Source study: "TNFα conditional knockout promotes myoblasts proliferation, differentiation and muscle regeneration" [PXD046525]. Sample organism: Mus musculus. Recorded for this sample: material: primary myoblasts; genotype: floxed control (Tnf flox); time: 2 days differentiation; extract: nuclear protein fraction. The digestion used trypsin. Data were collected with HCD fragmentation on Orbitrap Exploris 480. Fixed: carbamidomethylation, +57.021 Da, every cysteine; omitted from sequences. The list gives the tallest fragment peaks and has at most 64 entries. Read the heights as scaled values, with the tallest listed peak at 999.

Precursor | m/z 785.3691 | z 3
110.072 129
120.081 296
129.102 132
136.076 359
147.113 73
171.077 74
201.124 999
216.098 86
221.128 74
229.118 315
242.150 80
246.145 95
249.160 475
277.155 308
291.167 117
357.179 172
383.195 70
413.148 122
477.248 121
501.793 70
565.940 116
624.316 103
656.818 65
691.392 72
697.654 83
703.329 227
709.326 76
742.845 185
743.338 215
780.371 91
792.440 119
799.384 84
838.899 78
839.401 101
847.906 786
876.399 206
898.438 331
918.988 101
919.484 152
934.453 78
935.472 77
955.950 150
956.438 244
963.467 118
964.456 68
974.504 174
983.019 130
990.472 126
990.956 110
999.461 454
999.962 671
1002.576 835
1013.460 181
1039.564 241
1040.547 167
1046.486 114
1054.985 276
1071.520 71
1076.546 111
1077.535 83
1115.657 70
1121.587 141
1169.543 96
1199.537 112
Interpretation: DLQSDTPLGDLWHHDFWGSK
Conf.: confident
Calculated mass: 2353.0764 Da; Share of listed intensity explained: 55%; Bond coverage: 15 of 19; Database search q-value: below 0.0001; Source protein: Protein O-mannosyl-transferase TMTC4 (Tmtc4, Q8BG19); Order taken from the database: D1-L2, G9-D10, H14-D15, G18-S19
Ions assigned: 110.072 -> imm H | 120.081 -> imm F | 129.102 -> y1-H2O | 147.113 -> y1 | 201.124 -> a2 | 216.098 -> int QS | 229.118 -> b2 | 242.150 -> int LQ | 291.167 -> y3 | 357.179 -> b3 | 383.195 -> int PLGD | 477.248 -> y4 | 624.316 -> y5 | 656.818 -> y10++ | 709.326 -> y18+++ | 742.845 -> y12++ | 799.384 -> y13++ | 838.899 -> y14-H2O++ | 839.401 -> y14-NH3++ | 847.906 -> y14++ | 876.399 -> y7 | 898.438 -> y15++ | 955.950 -> y16++ | 990.472 -> y17-H2O++ | 990.956 -> y17-NH3++ | 999.461 -> y17++ | 999.962 -> y17++ M+1 | 1013.460 -> y8 | 1054.985 -> y18-NH3++ | 1199.537 -> y9